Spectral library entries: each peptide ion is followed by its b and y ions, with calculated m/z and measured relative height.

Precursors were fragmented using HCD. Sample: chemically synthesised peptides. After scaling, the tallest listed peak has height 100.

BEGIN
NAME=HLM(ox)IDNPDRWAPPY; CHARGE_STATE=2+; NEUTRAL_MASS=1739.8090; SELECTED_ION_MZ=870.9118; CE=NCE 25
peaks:
#1 (182.0812 1) "y1"
#2 (251.1503 15) "b2"
#3 (279.1339 8) "y2"
#4 (376.1867 100) "y3"
#5 (398.1856 2) "b3"
#6 (447.2238 3) "y4"
#7 (511.2697 3) "b4"
#8 (554.7639 1) "b9++"
#9 (626.2966 7) "b5"
#10 (633.3031 1) "y5"
#11 (647.8035 2) "b10++"
#12 (683.3221 17) "b11++"
#13 (731.8484 17) "b12++"
#14 (740.3396 6) "b6"
#15 (780.3748 3) "b13++"
#16 (789.4042 4) "y6"
#17 (802.3823 1) "y13++"
#18 (837.3923 1) "b7"
#19 (952.4193 2) "b8"
#20 (1001.4839 4) "y8"
#21 (1108.5204 1) "b9"
#22 (1115.5269 7) "y9"
#23 (1230.5538 3) "y10"
#24 (1294.5997 2) "b10"
#25 (1343.6378 3) "y11"
#26 (1365.6368 34) "b11"
#27 (1490.6732 5) "y12"
#28 (1603.7573 1) "y13"
END

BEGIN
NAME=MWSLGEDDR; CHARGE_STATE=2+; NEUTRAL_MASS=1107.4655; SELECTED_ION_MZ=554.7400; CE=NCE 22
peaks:
#1 (175.1190 2) "y1"
#2 (318.1271 47) "b2"
#3 (396.1801 1) "y7++"
#4 (405.1591 13) "b3"
#5 (489.2198 10) "y8++"
#6 (518.2432 4) "b4"
#7 (534.2155 4) "y4"
#8 (591.2369 31) "y5"
#9 (704.3073 15) "b6"
#10 (704.3210 15) "y6"
#11 (791.3530 100) "y7"
#12 (977.4323 14) "y8"
END

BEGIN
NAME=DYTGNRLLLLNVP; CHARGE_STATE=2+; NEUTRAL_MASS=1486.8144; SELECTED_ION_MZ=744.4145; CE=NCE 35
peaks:
#1 (116.0706 78) "y1"
#2 (215.1390 24) "y2"
#3 (279.0975 16) "b2"
#4 (354.1590 4) "b6++"
#5 (467.2431 12) "b8++"
#6 (523.7851 6) "b9++"
#7 (707.3107 18) "b6"
#8 (820.3948 18) "b7"
#9 (933.4789 66) "b8"
#10 (1046.5629 100) "b9"
#11 (1159.6470 39) "b10"
#12 (1273.6899 79) "b11"
#13 (1372.7583 8) "b12"
#14 (1372.7947 8) "y12"
END

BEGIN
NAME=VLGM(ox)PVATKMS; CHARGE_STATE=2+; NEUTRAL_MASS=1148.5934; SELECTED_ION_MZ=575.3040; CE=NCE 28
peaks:
#1 (106.0499 1) "y1"
#2 (213.1598 30) "b2"
#3 (237.0903 11) "y2"
#4 (270.1812 48) "b3"
#5 (365.1853 13) "y3"
#6 (367.1993 17) "y7++"
#7 (417.2166 41) "b4"
#8 (440.7170 7) "y8++"
#9 (457.2624 1) "b9++"
#10 (466.2330 11) "y4"
#11 (469.2277 3) "y9++"
#12 (514.2694 3) "b5"
#13 (522.7827 2) "b10++"
#14 (525.7698 7) "y10++"
#15 (537.2701 17) "y5"
#16 (613.3378 4) "b6"
#17 (636.3385 3) "y6"
#18 (684.3749 3) "b7"
#19 (733.3913 100) "y7"
#20 (785.4226 3) "b8"
#21 (880.4267 4) "y8"
#22 (913.5176 3) "b9"
#23 (937.4482 41) "y9"
#24 (1044.5580 1) "b10"
#25 (1050.5322 5) "y10"
END

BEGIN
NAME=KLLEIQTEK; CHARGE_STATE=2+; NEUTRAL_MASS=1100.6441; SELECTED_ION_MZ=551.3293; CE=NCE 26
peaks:
#1 (147.1128 28) "y1"
#2 (242.1863 36) "b2"
#3 (276.1554 10) "y2"
#4 (355.2704 18) "b3"
#5 (363.2314 1) "b6++"
#6 (377.2031 19) "y3"
#7 (413.7553 1) "b7++"
#8 (430.7398 2) "y7++"
#9 (478.2766 1) "b8++"
#10 (484.3130 9) "b4"
#11 (505.2617 16) "y4"
#12 (597.3970 8) "b5"
#13 (618.3457 23) "y5"
#14 (725.4556 5) "b6"
#15 (747.3883 32) "y6"
#16 (826.5033 5) "b7"
#17 (860.4724 100) "y7"
#18 (955.5459 13) "b8"
#19 (973.5565 75) "y8"
END

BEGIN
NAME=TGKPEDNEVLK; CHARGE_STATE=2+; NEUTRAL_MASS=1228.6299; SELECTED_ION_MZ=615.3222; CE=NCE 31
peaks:
#1 (147.1128 11) "y1"
#2 (159.0764 6) "b2"
#3 (260.1969 7) "y2"
#4 (287.1714 16) "b3"
#5 (384.2242 2) "b4"
#6 (472.2402 8) "y8++"
#7 (536.2877 14) "y9++"
#8 (564.7984 3) "y10++"
#9 (602.3508 4) "y5"
#10 (628.2937 3) "b6"
#11 (717.3777 3) "y6"
#12 (846.4203 6) "y7"
#13 (871.3792 4) "b8"
#14 (943.4731 100) "y8"
#15 (970.4476 7) "b9"
#16 (1083.5317 3) "b10"
END

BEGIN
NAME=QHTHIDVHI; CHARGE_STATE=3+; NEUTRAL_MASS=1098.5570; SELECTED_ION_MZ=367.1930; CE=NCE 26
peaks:
#1 (132.1019 100) "y1"
#2 (252.6193 6) "b4++"
#3 (269.1608 77) "y2"
#4 (298.6738 12) "y5++"
#5 (366.6748 8) "b6++"
#6 (368.2292 46) "y3"
#7 (417.7271 46) "y7++"
#8 (483.2562 94) "y4"
#9 (596.3402 54) "y5"
#10 (732.3423 11) "b6"
#11 (831.4108 14) "b7"
END

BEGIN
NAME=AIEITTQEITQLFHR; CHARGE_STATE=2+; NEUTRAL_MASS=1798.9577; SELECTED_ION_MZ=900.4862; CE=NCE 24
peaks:
#1 (175.1190 76) "y1"
#2 (185.1284 39) "b2"
#3 (312.1779 72) "y2"
#4 (314.1711 81) "b3"
#5 (459.2463 72) "y3"
#6 (528.3028 59) "b5"
#7 (572.3303 48) "y4"
#8 (700.3889 43) "y5"
#9 (743.9042 77) "y12++"
#10 (801.4366 100) "y6"
#11 (808.4255 86) "y13++"
#12 (886.4517 44) "b8"
#13 (914.5207 53) "y7"
#14 (1043.5632 68) "y8"
#15 (1171.6218 55) "y9"
#16 (1272.6696 76) "y10"
#17 (1341.7261 40) "b12"
#18 (1373.7172 87) "y11"
END

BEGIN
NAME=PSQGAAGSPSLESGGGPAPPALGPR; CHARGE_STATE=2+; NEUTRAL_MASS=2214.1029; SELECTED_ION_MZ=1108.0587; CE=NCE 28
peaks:
#1 (175.1190 3) "y1"
#2 (272.1717 9) "y2"
#3 (313.1506 18) "b3"
#4 (329.1932 25) "y3"
#5 (370.1721 11) "b4"
#6 (441.2092 19) "b5"
#7 (442.2773 8) "y4"
#8 (512.2463 20) "b6"
#9 (569.2678 8) "b7"
#10 (610.3671 13) "y6"
#11 (656.2998 33) "b8"
#12 (707.4199 81) "y7"
#13 (780.4125 15) "y17++"
#14 (823.9285 4) "y18++"
#15 (840.3846 4) "b10"
#16 (875.5098 18) "y9"
#17 (887.9578 5) "y20++"
#18 (932.5312 10) "y10"
#19 (951.9871 7) "y22++"
#20 (953.4687 9) "b11"
#21 (989.5527 9) "y11"
#22 (1016.0164 10) "y23++"
#23 (1046.5741 21) "y12"
#24 (1059.5323 7) "y24++"
#25 (1082.5112 13) "b12"
#26 (1133.6062 37) "y13"
#27 (1169.5433 4) "b13"
#28 (1262.6488 25) "y14"
#29 (1283.5862 3) "b15"
#30 (1340.6077 4) "b16"
#31 (1375.7328 8) "y15"
#32 (1462.7649 7) "y16"
#33 (1508.6976 25) "b18"
#34 (1559.8176 100) "y17"
#35 (1646.8496 14) "y18"
#36 (1703.8711 31) "y19"
#37 (1774.9082 20) "y20"
#38 (1845.9453 5) "y21"
END

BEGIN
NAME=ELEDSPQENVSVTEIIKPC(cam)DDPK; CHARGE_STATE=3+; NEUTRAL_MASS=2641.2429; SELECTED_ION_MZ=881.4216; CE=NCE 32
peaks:
#1 (147.1128 8) "y1"
#2 (243.1339 20) "b2"
#3 (244.1656 100) "y2"
#4 (359.1925 5) "y3"
#5 (372.1765 4) "b3"
#6 (430.2025 2) "y7++"
#7 (487.2035 3) "b4"
#8 (574.2355 3) "b5"
#9 (634.2501 2) "y5"
#10 (658.3317 2) "y11++"
#11 (707.8660 2) "y12++"
#12 (731.3029 47) "y6"
#13 (751.3820 6) "y13++"
#14 (800.9162 3) "y14++"
#15 (857.9376 7) "y15++"
#16 (859.3978 17) "y7"
#17 (922.4589 8) "y16++"
#18 (956.4810 1) "b17++"
#19 (972.4819 16) "y8"
#20 (986.4882 4) "y17++"
#21 (1035.0146 23) "y18++"
#22 (1078.5306 6) "y19++"
#23 (1085.5659 10) "y9"
#24 (1136.0441 2) "y20++"
#25 (1200.0496 1) "b21++"
#26 (1200.5654 2) "y21++"
#27 (1214.6085 5) "y10"
#28 (1315.6562 14) "y11"
#29 (1414.7246 4) "y12"
#30 (1501.7567 12) "y13"
#31 (1714.8680 2) "y15"
END

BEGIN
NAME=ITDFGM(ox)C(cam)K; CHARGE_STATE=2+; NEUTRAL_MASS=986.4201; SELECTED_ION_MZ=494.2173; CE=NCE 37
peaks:
#1 (147.1128 12) "y1"
#2 (215.1390 33) "b2"
#3 (307.1435 100) "y2"
#4 (329.6380 3) "y5++"
#5 (330.1660 6) "b3"
#6 (454.1789 19) "y3"
#7 (511.2003 50) "y4"
#8 (658.2687 58) "y5"
#9 (773.2957 44) "y6"
#10 (874.3433 38) "y7"
END